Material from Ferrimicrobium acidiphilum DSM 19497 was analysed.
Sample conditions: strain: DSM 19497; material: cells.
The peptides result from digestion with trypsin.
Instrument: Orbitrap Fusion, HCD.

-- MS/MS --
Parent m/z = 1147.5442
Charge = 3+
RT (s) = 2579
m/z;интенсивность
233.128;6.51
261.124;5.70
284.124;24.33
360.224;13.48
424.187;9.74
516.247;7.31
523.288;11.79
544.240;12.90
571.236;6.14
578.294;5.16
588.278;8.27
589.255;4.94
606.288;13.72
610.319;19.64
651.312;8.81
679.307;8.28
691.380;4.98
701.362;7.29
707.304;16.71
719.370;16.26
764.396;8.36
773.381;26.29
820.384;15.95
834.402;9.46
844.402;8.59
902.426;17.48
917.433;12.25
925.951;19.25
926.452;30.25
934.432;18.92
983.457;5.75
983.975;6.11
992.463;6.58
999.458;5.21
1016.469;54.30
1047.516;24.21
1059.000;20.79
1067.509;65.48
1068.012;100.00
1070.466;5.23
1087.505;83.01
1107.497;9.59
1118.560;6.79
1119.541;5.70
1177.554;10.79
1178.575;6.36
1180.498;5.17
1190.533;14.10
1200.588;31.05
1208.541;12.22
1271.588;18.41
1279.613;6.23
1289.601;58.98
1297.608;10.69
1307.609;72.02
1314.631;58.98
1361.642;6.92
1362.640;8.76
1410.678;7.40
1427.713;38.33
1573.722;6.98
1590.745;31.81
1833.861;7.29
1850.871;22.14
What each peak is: 360.224 = y3, 523.288 = y4, 610.319 = y5, 773.381 = y6, 902.426 = y7, 1016.469 = y8, 1087.505 = y9, 1200.588 = y10, 1314.631 = y11, 1427.713 = y12, 925.951 = y15++, 983.457 = y16++, 1067.509 = y18++, 606.288 = b7, 719.370 = b8, 834.402 = b9, 992.463 = b11, 1107.497 = b12, 1208.541 = b13, 1307.609 = b14, 1297.608 = y11-NH3, 1410.678 = y12-NH3, 1833.861 = y15-NH3, 917.433 = y15-NH3++, 1059.000 = y18-NH3++, 588.278 = b7-H2O, 701.362 = b8-H2O, 1190.533 = b13-H2O, 1289.601 = b14-H2O, 578.294 = a7, 691.380 = a8, 1279.613 = a14, 233.128 = int PY-CO, 261.124 = int PY, 284.124 = int PAD, 424.187 = int PYY, 544.240 = int PADPY, 651.312 = int PYYLN, 707.304 = int PADPYY, 764.396 = int PYYLNL, 926.452 = y15++ isotope, 1068.012 = y18++ isotope
Proposed sequence: ASGGYGLIDGTDTVPADPYYLNLANEYSYNVK [almost certain]
Modifications: none; Calculated mass: 3439.6096 Da; Precursor error: +0.3 ppm; Matched intensity: 80%; Bond coverage: 19 of 31; Species: Ferrimicrobium acidiphilum; Specificity: one end was not made by the enzyme